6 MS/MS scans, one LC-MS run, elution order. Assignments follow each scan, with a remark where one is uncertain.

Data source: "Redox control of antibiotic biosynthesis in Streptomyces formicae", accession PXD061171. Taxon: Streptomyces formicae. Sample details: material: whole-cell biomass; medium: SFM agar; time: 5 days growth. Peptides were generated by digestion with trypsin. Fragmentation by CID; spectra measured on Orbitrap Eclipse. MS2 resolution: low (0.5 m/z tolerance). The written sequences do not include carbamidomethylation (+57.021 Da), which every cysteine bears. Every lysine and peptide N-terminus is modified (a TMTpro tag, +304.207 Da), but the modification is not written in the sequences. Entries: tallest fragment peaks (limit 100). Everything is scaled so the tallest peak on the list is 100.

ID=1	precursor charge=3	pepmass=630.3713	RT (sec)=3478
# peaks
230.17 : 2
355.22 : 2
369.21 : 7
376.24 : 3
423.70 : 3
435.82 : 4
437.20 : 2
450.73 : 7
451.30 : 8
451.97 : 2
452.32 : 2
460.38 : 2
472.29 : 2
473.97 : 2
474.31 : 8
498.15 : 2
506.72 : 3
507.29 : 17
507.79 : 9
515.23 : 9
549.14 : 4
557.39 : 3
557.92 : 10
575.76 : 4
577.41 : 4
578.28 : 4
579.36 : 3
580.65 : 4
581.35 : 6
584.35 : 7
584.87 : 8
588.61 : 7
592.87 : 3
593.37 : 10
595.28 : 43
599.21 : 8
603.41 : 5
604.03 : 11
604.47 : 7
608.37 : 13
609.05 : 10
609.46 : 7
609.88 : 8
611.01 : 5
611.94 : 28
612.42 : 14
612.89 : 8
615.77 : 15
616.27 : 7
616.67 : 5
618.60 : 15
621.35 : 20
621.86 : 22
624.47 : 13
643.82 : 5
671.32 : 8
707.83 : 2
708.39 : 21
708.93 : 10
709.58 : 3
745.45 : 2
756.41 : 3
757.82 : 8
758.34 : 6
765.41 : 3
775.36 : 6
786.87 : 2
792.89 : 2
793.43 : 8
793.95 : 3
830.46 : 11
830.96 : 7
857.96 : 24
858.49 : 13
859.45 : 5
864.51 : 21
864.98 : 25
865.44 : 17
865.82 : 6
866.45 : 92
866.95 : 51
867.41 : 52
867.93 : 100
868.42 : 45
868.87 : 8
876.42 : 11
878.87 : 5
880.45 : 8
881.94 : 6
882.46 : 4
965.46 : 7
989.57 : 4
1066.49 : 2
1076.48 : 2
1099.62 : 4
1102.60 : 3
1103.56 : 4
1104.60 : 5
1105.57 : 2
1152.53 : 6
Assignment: KYLTTAEVAER - near certain, 99%
Peak labels:
mz,ion
857.96,b10++
708.39,b7++
507.29,b3++
608.37,b5++
624.47,precursor-H2O+++
876.42,y8
557.92,b4++
474.31,y4
757.82,b8++
793.43,b9++
1152.53,y10
775.36,y7
603.41,y5
989.57,y9

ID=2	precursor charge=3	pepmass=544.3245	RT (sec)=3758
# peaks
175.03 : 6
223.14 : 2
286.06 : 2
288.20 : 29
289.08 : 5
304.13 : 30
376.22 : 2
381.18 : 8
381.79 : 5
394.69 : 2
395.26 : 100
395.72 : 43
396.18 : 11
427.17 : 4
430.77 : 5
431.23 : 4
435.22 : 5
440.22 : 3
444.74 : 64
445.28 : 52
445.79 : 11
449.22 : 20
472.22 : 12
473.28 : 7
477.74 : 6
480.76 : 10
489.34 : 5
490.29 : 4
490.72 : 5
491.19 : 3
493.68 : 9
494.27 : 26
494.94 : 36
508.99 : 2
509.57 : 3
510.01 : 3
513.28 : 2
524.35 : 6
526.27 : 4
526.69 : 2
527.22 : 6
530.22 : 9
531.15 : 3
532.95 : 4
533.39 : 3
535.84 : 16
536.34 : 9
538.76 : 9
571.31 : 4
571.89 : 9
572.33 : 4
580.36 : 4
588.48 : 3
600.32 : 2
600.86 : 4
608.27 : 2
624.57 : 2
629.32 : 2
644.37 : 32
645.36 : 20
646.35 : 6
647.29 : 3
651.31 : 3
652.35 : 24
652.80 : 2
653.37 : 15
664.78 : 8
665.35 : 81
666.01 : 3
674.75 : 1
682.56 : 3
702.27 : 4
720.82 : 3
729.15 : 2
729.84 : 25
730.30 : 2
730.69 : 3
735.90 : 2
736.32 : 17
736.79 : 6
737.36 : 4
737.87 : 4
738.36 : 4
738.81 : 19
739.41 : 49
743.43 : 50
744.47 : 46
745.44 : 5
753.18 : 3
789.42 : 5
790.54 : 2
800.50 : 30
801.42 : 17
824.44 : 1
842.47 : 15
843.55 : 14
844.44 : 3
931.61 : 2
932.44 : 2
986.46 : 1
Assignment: ALYHVVTAPTVR - very likely, 95%
Peak labels:
mz,ion
395.26,b4++
444.74,b5++
743.43,y7
644.37,y6
494.27,b6++
652.35,b3
535.84,b7-H2O++
842.47,y8
472.22,y4
571.89,y10++
175.03,y1
789.42,b4
489.34,b2
790.54,b4 M+1
376.22,b1

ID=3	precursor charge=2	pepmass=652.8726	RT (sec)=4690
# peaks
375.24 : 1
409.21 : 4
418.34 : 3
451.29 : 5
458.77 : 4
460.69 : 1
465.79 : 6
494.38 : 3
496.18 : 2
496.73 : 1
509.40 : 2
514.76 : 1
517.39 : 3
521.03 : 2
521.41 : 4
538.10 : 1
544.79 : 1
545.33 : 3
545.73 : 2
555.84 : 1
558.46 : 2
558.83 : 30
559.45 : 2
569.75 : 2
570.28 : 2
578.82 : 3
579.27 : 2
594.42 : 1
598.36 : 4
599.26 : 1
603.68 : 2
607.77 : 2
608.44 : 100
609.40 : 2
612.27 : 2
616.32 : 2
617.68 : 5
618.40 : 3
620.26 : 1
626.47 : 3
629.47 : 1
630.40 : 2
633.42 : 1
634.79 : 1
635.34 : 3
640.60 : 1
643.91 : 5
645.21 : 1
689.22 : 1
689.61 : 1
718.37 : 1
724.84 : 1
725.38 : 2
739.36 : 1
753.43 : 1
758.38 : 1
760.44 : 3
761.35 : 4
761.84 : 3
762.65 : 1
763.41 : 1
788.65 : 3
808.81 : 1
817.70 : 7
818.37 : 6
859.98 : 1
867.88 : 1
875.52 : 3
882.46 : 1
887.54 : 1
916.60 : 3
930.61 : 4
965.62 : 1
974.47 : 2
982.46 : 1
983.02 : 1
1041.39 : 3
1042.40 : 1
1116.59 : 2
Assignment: none found

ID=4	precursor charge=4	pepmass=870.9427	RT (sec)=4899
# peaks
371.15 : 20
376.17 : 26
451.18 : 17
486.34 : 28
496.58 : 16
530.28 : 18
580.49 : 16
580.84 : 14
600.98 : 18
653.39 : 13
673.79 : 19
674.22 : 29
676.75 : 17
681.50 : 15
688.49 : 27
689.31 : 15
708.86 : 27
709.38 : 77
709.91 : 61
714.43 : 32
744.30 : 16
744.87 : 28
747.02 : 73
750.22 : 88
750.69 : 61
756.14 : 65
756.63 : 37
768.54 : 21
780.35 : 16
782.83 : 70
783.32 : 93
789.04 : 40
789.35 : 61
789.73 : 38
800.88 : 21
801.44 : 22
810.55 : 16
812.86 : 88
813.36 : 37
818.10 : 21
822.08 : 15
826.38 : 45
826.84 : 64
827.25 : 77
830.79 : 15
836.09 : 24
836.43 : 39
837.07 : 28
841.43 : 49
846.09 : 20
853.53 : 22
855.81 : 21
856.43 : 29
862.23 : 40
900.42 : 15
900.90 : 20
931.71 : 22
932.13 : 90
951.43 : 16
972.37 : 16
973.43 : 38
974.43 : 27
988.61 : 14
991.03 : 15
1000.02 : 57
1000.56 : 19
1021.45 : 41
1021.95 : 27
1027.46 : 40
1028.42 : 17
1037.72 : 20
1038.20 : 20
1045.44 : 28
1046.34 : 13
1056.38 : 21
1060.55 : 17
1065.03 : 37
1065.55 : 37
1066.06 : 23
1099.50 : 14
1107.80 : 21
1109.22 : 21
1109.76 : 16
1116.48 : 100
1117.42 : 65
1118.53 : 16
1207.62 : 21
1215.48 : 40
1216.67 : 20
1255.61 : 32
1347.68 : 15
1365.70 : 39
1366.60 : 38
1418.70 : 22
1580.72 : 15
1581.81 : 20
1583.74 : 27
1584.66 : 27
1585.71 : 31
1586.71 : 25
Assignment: no peptide assigned

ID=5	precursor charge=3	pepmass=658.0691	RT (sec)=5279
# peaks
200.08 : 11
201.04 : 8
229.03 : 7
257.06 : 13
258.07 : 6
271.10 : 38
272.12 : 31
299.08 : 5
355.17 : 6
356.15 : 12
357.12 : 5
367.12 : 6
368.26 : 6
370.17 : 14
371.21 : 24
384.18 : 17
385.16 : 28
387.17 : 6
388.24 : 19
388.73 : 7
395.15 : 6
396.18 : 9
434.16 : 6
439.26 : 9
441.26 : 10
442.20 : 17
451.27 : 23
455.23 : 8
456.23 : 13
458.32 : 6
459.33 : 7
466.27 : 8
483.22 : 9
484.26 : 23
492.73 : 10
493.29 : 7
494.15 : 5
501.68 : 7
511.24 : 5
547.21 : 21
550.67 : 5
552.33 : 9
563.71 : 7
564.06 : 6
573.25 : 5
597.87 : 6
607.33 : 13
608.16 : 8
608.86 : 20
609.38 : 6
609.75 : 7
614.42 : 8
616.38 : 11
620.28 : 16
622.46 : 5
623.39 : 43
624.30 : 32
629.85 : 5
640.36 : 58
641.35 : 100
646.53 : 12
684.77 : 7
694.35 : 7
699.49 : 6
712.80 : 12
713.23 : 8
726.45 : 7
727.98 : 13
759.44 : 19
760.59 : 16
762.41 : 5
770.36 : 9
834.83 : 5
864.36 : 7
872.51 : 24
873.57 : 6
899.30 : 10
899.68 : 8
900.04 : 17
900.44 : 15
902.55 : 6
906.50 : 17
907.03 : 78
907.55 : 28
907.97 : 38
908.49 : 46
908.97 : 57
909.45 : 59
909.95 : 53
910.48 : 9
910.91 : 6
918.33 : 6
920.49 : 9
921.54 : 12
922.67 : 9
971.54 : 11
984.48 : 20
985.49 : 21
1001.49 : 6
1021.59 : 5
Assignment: ELLVLVPERPLYAR - toss-up, 60% / another sequence or form - toss-up, 40%
Peak labels:
mz,ion
872.51,b5
547.21,b2
388.24,y6++
759.44,b4
900.04,b13++
607.33,y10++
971.54,b6
770.36,y13++
1001.49,y8
873.57,b5 M+1
434.16,b1

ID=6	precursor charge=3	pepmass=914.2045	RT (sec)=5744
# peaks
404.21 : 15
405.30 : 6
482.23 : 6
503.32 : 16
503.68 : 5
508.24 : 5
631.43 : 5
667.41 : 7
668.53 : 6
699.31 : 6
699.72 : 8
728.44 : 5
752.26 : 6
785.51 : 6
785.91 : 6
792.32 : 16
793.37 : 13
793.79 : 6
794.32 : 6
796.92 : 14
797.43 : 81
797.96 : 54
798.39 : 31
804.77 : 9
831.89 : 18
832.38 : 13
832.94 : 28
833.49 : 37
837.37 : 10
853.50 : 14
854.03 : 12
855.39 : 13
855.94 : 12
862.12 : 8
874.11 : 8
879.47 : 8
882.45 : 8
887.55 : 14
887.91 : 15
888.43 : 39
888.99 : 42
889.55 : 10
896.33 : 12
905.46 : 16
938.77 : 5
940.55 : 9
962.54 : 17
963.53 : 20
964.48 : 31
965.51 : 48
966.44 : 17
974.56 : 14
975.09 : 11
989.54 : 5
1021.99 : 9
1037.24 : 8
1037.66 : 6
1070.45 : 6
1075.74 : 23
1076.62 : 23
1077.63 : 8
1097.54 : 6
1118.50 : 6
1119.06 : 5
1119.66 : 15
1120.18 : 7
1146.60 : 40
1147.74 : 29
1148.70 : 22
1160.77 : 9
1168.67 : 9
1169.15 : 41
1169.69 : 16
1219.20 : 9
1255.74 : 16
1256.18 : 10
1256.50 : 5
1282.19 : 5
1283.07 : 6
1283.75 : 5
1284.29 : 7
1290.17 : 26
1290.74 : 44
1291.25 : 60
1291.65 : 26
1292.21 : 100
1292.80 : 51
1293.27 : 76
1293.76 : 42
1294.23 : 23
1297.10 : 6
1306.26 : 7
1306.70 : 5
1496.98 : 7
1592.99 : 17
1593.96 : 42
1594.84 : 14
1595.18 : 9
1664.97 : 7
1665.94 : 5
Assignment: no confident match